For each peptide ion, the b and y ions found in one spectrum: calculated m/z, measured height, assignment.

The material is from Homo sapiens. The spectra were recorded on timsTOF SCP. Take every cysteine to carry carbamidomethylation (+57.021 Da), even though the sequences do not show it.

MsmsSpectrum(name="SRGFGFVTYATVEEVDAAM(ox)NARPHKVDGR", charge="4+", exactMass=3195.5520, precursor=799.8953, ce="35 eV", mz_array=[232.14, 326.66, 426.72, 446.24, 448.23, 508.25, 518.29, 543.77, 574.33, 594.30, 643.83, 652.32, 684.35, 708.35, 751.39, 772.87, 777.38, 808.44, 826.92, 852.44, 891.44, 915.44, 955.96, 1005.49, 1015.50, 1056.02, 1086.54, 1091.54], intensity_array=[523, 497, 580, 565, 311, 461, 746, 736, 409, 508, 611, 440, 539, 430, 487, 1000, 617, 47, 523, 471, 565, 326, 492, 373, 311, 518, 482, 124], annotation=["y_2+", "b_6++", "b_8++", "y_4+", "b_4+", "b_9++", "y_9++", "b_10++", "y_5+", "b_11++", "b_12++", "b_6+", "y_12++", "b_13++", "b_7+", "b_14++", "y_14++", "y_7+", "y_15++", "b_8+", "y_16++", "b_17++", "y_17++", "y_18++", "b_9+", "y_19++", "b_10+", "y_20++"])

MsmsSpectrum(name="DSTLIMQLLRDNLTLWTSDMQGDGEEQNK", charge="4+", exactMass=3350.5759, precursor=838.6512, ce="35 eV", mz_array=[389.21, 417.20, 502.72, 530.28, 568.24, 643.84, 661.32, 704.32, 789.38, 807.93, 812.83, 819.35, 876.37, 902.47, 1004.43, 1008.04, 1225.57, 1337.53], intensity_array=[497, 523, 638, 665, 564, 1000, 309, 470, 483, 711, 443, 510, 564, 383, 645, 60, 289, 60], annotation=["y_3+", "b_4+", "y_9++", "b_5+", "y_10++", "b_11++", "b_6+", "y_6+", "b_7+", "b_14++", "y_14++", "y_7+", "y_8+", "b_8+", "y_9+", "b_17++", "y_21++", "y_12+"])

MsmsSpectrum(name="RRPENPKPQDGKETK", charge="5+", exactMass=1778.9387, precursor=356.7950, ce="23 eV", mz_array=[248.16, 270.16, 281.66, 327.18, 375.70, 377.20, 410.26, 439.75, 451.73, 505.30, 539.30, 638.33, 653.35, 677.35, 750.40, 805.41], intensity_array=[445, 430, 900, 645, 160, 595, 345, 1000, 575, 210, 495, 345, 370, 310, 100, 205], annotation=["y_2+", "b_4++", "y_5++", "b_5++", "b_6++", "y_3+", "b_3+", "b_7++", "y_8++", "y_4+", "b_4+", "b_11++", "b_5+", "y_6+", "b_6+", "y_7+"])

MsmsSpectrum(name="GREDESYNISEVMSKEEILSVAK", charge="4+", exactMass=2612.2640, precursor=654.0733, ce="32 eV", mz_array=[476.19, 517.33, 630.42, 674.27, 731.89, 775.41, 831.95, 837.34, 888.50, 888.97, 951.38], intensity_array=[581, 452, 452, 490, 729, 1000, 800, 374, 348, 568, 478], annotation=["b_8++", "y_5+", "y_6+", "b_6+", "y_13++", "y_14++", "y_15++", "b_7+", "y_8+", "y_16++", "b_8+"])

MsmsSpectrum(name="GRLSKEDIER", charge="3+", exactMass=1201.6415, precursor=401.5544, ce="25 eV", mz_array=[271.67, 304.16, 327.21, 336.20, 393.71, 395.21, 414.25, 417.25, 438.72, 450.25, 495.27, 514.77, 532.27, 542.34, 661.32, 671.38, 786.41, 789.41], intensity_array=[298, 237, 119, 326, 456, 295, 1000, 742, 251, 298, 228, 200, 637, 481, 335, 256, 191, 244], annotation=["b_5++", "y_2+", "b_3+", "b_6++", "b_7++", "y_6++", "b_4+", "y_3+", "y_7++", "b_8++", "y_8++", "b_9++", "y_4+", "b_5+", "y_5+", "b_6+", "b_7+", "y_6+"])

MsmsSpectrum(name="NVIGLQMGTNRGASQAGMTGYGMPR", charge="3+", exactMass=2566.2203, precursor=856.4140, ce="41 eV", mz_array=[214.12, 272.17, 312.15, 327.20, 384.22, 391.19, 460.23, 497.31, 623.30, 625.37, 680.32, 756.41, 764.39, 770.36, 781.37, 799.91, 813.43, 827.38, 877.91, 906.42, 912.41, 969.43, 971.94, 1035.97, 1040.47, 1092.51, 1121.02, 1177.56], intensity_array=[905, 708, 577, 411, 571, 714, 518, 363, 560, 524, 679, 417, 690, 405, 375, 738, 256, 488, 512, 661, 536, 381, 940, 821, 488, 381, 500, 1000], annotation=["b_2+", "y_2+", "y_5++", "b_3+", "b_4+", "y_7++", "y_4+", "b_5+", "y_5+", "b_6+", "y_6+", "b_7+", "b_15++", "y_15++", "y_7+", "b_16++", "b_8+", "y_16++", "y_17++", "y_18++", "y_8+", "y_9+", "y_19++", "y_20++", "y_10+", "y_21++", "y_22++", "y_23++"])

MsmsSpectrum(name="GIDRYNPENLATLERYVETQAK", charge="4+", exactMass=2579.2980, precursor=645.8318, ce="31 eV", mz_array=[286.14, 346.21, 360.18, 408.70, 442.24, 447.26, 473.22, 530.25, 562.29, 576.30, 586.79, 605.30, 618.83, 622.31, 669.36, 675.37, 704.88, 719.35, 761.42, 818.44, 838.43, 882.96, 945.44, 1059.49, 1123.57], intensity_array=[162, 565, 728, 592, 387, 523, 744, 534, 58, 461, 854, 466, 571, 696, 953, 628, 822, 387, 979, 1000, 529, 335, 607, 408, 178], annotation=["b_3+", "y_3+", "b_6++", "b_7++", "b_4+", "y_4+", "b_8++", "b_9++", "y_9++", "y_5+", "b_10++", "b_5+", "y_10++", "b_11++", "y_11++", "y_6+", "y_12++", "b_6+", "y_13++", "y_14++", "y_7+", "y_15++", "b_8+", "b_9+", "y_9+"])

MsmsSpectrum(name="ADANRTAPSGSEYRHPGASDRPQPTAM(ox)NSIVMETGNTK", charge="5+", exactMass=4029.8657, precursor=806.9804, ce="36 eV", mz_array=[248.16, 258.11, 419.22, 440.22, 520.27, 649.32, 700.34, 706.33, 780.36, 805.38, 807.37, 879.42, 884.42], intensity_array=[511, 528, 322, 1000, 417, 683, 222, 367, 194, 244, 794, 483, 167], annotation=["y_2+", "b_3+", "y_4+", "y_8++", "y_5+", "y_6+", "b_7+", "y_13++", "y_7+", "y_15++", "b_15++", "y_8+", "b_9+"])

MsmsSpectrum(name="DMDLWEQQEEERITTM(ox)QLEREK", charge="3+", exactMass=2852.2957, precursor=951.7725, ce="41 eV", mz_array=[362.10, 432.26, 475.19, 661.27, 674.38, 775.40, 904.45, 949.48, 952.92, 1032.50, 1097.03, 1304.12], intensity_array=[697, 614, 579, 579, 745, 724, 138, 586, 510, 565, 1000, 359], annotation=["b_3+", "y_3+", "b_4+", "b_5+", "y_5+", "y_12++", "y_14++", "y_7+", "b_15++", "y_16++", "y_17++", "y_20++"])

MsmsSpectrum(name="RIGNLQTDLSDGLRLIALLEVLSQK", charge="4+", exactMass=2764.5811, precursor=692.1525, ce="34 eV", mz_array=[500.81, 574.36, 703.40, 816.48, 878.02, 929.57, 975.56, 992.08, 1000.60, 1042.60], intensity_array=[669, 523, 631, 1000, 154, 592, 77, 785, 669, 577], annotation=["y_9++", "y_5+", "y_6+", "y_7+", "y_16++", "y_8+", "b_18++", "y_18++", "y_9+", "y_19++"])